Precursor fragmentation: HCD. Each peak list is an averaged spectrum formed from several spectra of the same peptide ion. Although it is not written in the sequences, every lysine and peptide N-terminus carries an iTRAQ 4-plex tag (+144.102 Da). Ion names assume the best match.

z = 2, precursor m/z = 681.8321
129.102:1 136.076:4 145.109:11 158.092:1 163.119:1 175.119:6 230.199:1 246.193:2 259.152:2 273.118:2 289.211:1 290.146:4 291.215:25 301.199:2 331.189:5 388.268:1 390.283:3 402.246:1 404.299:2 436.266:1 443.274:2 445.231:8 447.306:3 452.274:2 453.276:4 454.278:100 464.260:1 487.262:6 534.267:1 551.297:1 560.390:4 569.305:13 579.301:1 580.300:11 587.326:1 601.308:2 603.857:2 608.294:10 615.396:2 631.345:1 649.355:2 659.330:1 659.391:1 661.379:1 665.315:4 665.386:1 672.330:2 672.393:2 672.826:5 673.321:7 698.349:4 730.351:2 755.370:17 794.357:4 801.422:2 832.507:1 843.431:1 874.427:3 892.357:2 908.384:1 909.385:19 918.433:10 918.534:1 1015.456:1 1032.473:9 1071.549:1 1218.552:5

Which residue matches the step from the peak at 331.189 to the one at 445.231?
A gap of 114.042 fits asparagine (N), residue mass 114.043.

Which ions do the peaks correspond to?
136.076: immonium Y, 145.109: intact tag, 291.215: y1+, 331.189: b1+, 436.266: y2-H2O+, 445.231: b2+, 454.278: y2+, 551.297: y3-H2O+, 569.305: y3+, 580.300: a3+, 608.294: b3+, 665.315: b4+, 672.826: precursor-H2O++, 673.321: precursor-NH3++, 698.349: y4+, 755.370: y5+, 794.357: b5+, 892.357: b6-NH3+, 909.385: b6+, 918.433: y6+, 1015.456: y7-NH3+, 1032.473: y7+

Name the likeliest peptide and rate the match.
WNYGEDYK (confidence 0.99)

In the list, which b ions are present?
b1, b2, b3, b4, b5 and b6.

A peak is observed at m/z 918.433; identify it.
m/z 918.433 is labelled y6+, which refers to the last 6 residues (YGEDYK), charge 1+.